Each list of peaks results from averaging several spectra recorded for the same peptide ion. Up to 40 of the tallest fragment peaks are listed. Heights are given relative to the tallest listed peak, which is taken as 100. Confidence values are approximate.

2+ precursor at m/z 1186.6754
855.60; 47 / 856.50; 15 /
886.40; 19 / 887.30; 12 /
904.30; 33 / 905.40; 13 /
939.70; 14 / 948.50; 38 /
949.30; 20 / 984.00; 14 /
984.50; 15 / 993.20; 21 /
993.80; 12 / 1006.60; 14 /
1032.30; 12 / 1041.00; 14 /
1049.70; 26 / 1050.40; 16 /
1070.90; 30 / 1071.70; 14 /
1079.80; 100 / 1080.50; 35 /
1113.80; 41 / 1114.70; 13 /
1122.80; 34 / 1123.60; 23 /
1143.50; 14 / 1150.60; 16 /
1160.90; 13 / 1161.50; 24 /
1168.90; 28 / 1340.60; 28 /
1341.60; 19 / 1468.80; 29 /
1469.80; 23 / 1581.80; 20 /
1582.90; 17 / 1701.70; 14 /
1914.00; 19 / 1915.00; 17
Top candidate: VDFDADKLKENLEALLVALKK, 99%
Elemental formula: C108H182N26O33; Calculated mass: 2371.3363 Da; Bond coverage: 13 of 20; Source protein: Large ribosomal subunit protein uL1 (rplA, P0A7L0); Residues: 178-198
Peak labels:
855.60  y8+
856.50  y8+ iso1
886.40  b8-H2O+
904.30  b8+
905.40  b8+ iso1
939.70  y17-H2O++
948.50  y17++
984.50  y9+
993.20  b18++
1032.30  b9+
1049.70  b19++
1079.80  y19++
1113.80  b20++
1143.50  b10-H2O+
1161.50  b10+
1340.60  y12+
1341.60  y12+ iso1
1468.80  y13+
1469.80  y13+ iso1
1581.80  y14+
1582.90  y14+ iso1
1701.70  b15+
1914.00  b17+
1915.00  b17+ iso1

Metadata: Derived from Escherichia coli. Method used for fragmentation: CID. Fragment m/z values are accurate only to about 0.5.